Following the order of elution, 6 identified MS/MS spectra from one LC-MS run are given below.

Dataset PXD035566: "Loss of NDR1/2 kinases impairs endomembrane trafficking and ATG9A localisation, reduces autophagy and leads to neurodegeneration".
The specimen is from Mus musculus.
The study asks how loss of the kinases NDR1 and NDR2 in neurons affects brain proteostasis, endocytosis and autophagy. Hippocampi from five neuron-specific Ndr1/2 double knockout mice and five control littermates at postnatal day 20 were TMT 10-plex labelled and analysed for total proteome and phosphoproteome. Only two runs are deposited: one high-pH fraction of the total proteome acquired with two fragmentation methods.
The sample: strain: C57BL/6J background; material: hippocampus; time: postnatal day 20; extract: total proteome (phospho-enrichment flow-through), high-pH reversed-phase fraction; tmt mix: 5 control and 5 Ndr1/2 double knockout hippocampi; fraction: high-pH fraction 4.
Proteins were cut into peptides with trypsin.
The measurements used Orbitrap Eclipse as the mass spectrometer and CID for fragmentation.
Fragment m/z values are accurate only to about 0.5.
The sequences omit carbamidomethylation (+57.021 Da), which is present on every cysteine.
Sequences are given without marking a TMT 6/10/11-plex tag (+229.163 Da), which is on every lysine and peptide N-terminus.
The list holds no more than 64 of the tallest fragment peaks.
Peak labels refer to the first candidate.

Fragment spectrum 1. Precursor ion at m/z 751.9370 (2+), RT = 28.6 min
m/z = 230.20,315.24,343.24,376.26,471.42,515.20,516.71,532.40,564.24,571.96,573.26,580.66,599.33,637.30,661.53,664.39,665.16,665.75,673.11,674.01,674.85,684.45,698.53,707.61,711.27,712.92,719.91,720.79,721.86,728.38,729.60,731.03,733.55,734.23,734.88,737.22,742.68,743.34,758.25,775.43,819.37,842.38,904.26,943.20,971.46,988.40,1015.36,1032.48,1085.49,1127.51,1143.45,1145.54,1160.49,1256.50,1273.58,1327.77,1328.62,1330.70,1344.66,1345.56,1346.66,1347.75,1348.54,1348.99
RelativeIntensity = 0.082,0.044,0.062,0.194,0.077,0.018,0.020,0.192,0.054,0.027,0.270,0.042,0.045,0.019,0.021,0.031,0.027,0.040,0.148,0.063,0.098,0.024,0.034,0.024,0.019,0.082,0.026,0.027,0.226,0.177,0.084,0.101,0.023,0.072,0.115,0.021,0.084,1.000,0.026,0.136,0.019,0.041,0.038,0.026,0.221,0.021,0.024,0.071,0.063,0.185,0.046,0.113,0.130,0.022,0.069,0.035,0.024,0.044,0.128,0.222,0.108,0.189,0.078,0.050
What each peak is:
315.24  a1
343.24  b1
376.26  y1
471.42  b2
516.71  y6^2+
532.40  y2
599.33  b3
661.53  y3
711.27  b4-17
728.38  b4
743.34  precursor-18^2+
775.43  y4
842.38  b5
971.46  b6
1032.48  y6
1127.51  b7
1160.49  y7
First choice: LQQENERK
Assignment confidence: 0.99
Precursor mass error: -1.6 ppm
Matched intensity: 45%
Protein match: cAMP-dependent protein kinase type II-beta regulatory subunit (Prkar2b, P31324)
Location: 39-46

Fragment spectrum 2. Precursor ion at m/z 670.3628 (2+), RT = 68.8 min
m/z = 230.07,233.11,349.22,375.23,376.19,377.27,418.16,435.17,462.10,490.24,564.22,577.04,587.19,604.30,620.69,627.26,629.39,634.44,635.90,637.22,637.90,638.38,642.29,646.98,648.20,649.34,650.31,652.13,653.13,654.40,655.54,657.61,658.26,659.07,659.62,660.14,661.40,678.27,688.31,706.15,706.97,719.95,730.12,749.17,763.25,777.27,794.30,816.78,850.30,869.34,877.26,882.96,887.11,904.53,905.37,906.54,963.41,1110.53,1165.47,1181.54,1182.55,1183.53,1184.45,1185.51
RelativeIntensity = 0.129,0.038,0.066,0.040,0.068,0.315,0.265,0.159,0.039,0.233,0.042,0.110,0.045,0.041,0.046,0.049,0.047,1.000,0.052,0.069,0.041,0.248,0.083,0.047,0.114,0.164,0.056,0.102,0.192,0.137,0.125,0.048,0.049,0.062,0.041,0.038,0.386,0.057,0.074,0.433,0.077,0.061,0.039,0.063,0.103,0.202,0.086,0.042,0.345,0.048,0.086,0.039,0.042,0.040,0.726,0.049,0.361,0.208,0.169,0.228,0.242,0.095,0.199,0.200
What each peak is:
349.22  a1
377.27  b1
418.16  y3-17
435.17  y3
490.24  b2
634.44  y5
661.40  precursor-18^2+
678.27  a4
688.31  b4-18
706.15  b4
706.97  b4 iso1
763.25  y6
777.27  b5
850.30  y7
905.37  b6
906.54  b6 iso1
963.41  y8
1165.47  b8
First choice: FISEAQPYR
Assignment confidence: 0.99
Precursor mass error: -1.8 ppm
Matched intensity: 55%
Protein match: Serine/threonine-protein kinase LMTK3 (Lmtk3, Q5XJV6)
Location: 178-186

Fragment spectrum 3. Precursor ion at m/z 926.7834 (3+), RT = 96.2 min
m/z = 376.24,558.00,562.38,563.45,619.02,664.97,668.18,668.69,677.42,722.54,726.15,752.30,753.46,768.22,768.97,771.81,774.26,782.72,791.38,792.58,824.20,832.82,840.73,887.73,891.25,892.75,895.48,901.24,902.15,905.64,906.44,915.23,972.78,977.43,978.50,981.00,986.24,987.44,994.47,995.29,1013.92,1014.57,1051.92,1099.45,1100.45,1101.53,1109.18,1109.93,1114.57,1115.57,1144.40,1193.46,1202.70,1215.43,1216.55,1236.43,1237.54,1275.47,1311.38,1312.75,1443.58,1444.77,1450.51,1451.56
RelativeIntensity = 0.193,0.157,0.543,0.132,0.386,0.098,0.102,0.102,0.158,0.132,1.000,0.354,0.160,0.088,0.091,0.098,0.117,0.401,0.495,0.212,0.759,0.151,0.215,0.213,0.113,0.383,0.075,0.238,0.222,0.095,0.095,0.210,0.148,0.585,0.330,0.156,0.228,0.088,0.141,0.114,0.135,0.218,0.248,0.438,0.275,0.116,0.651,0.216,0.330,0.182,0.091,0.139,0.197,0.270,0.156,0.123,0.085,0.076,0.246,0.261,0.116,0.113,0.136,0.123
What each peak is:
376.24  y1
558.00  y7^2+
562.38  y3
563.45  y3 iso1
619.02  b8^2+
664.97  y9^2+
668.18  b9^2+
677.42  y4
722.54  y10^2+
726.15  b10^2+
752.30  b4
753.46  b4 iso1
768.22  y17^3+
768.97  b17^3+
771.81  y11^2+
782.72  b11^2+
791.38  y5
832.82  b12^2+
840.73  y12^2+
901.24  b13^2+
915.23  b5
977.43  y6
978.50  y6 iso1
986.24  b6
994.47  b14^2+
1013.92  y15^2+
1051.92  b15^2+
1099.45  b7
1100.45  b7 iso1
1109.18  b16^2+
1114.57  y7
1115.57  y7 iso1
1215.43  y8
1216.55  y8 iso1
1236.43  b8
1237.54  b8 iso1
1443.58  y10
1444.77  y10 iso1
1450.51  b10
1451.56  b10 iso1
First choice: SCCDYALHVDITHWNDSVK
Assignment confidence: 0.99
Precursor mass error: -0.8 ppm
Matched intensity: 69%
Protein match: Dihydropyrimidinase-related protein 3 (Dpysl3, Q62188)
Location: 131-149

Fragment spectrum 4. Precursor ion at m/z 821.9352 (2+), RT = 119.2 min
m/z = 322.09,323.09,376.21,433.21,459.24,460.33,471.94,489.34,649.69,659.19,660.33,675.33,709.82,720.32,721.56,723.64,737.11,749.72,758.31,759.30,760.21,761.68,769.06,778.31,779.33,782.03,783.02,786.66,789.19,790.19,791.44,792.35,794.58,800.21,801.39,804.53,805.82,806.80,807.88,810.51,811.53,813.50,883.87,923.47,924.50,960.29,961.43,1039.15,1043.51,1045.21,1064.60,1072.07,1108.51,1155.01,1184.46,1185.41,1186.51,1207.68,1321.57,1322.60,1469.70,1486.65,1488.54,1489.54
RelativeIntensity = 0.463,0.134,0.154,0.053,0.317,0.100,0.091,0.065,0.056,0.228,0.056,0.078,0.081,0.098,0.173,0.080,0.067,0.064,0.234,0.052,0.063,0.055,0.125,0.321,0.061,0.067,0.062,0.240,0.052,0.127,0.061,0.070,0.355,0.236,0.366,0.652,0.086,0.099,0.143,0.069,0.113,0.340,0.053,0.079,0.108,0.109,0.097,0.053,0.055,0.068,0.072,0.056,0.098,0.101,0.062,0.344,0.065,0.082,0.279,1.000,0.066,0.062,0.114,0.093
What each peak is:
322.09  y2
433.21  y7-18^2+
459.24  b3
460.33  b3 iso1
659.19  b5
660.33  b5 iso1
760.21  b6
960.29  b8
1184.46  y10
1321.57  b11
First choice: GGDLSTTVFVDFR
Assignment confidence: 0.95
Precursor mass error: -0.4 ppm
Matched intensity: 18%

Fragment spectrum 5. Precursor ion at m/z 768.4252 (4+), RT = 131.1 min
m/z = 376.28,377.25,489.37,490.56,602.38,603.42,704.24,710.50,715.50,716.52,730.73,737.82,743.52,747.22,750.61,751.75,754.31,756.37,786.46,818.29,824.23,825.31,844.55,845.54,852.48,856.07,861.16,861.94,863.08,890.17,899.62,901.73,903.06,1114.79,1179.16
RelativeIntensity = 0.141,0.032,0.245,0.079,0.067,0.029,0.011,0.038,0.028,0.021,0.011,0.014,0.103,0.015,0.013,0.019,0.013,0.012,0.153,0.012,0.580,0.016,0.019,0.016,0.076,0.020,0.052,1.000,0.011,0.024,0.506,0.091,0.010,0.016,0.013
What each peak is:
376.28  y1
377.25  y1 iso1
489.37  y2
490.56  y2 iso1
602.38  y3
603.42  y3 iso1
715.50  y4
743.52  b18^3+
824.23  b20^3+
861.94  b21^3+
899.62  b22^3+
901.73  b14^2+
First choice: LTGRDFSHDDTLDVPTQVELLIK
Assignment confidence: 0.90
Precursor mass error: -1.1 ppm
Matched intensity: 83%
Protein match: Serine/threonine-protein kinase mTOR (Mtor, Q9JLN9)
Location: 2508-2530

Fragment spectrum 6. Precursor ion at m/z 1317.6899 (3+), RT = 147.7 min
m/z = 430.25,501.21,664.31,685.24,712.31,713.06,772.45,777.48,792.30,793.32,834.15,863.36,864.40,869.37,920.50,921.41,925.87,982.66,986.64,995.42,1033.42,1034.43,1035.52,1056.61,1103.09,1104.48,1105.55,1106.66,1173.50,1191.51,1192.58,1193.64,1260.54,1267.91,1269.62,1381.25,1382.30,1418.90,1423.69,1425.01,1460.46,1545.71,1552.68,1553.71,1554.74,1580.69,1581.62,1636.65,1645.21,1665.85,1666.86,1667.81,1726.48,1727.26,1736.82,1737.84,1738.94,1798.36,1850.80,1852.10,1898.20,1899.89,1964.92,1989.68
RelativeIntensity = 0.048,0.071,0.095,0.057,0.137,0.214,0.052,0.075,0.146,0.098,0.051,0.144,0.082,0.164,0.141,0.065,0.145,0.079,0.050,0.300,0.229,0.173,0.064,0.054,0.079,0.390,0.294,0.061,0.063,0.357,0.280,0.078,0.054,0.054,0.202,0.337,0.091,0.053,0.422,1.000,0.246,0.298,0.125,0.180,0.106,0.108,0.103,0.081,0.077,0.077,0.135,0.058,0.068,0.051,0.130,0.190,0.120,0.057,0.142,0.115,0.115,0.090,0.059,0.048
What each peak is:
430.25  b2
501.21  b3
664.31  b4
712.31  y10^2+
792.30  b5
863.36  b6
864.40  b6 iso1
869.37  y13^2+
920.50  b7
921.41  b7 iso1
925.87  y14^2+
995.42  b17^2+
1033.42  b8
1034.43  b8 iso1
1103.09  y17^2+
1104.48  b9
1105.55  b9 iso1
1173.50  b10-18
1191.51  b10
1192.58  b10 iso1
1260.54  a11
1267.91  y20^2+
1423.69  y10
1552.68  y11
1580.69  y27^2+
1665.85  y12
1736.82  y13
First choice: EAAYQAGLASPENSEQLIIALEPEAASIYCRK
Assignment confidence: 0.99
Precursor mass error: -0.6 ppm
Matched intensity: 47%
Protein match: Heat shock 70 kDa protein 12A (Hspa12a, Q8K0U4)
Location: 217-248